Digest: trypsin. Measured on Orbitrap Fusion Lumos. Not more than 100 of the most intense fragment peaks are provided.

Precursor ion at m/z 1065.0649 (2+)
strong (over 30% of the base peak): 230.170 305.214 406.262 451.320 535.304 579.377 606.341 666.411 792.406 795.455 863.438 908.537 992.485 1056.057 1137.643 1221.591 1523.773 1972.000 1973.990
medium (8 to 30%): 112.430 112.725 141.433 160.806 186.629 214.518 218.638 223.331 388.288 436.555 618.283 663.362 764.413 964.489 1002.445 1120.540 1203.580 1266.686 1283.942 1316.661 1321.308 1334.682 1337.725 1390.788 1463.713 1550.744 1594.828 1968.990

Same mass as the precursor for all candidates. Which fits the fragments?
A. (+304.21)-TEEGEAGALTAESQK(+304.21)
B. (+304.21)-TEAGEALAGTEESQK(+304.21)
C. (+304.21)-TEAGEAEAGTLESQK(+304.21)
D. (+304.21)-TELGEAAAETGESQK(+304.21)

C ((+304.21)-TEAGEAEAGTLESQK(+304.21)).

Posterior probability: 99%
Annotated peaks: 305.214 tag ion, 406.262 b1, 451.320 y1, 535.304 b2, 579.377 y2, 606.341 b3, 663.362 b4, 666.411 y3, 764.413 a5, 792.406 b5, 795.455 y4, 863.438 b6, 908.537 y5, 964.489 a7, 992.485 b7, 1056.057 prec-H2O++, 1120.540 b9, 1137.643 y8, 1203.580 b10-H2O, 1221.591 b10, 1266.686 y9, 1316.661 b11-H2O, 1334.682 b11, 1337.725 y10, 1463.713 b12, 1523.773 y12, 1550.744 b13, 1594.828 y13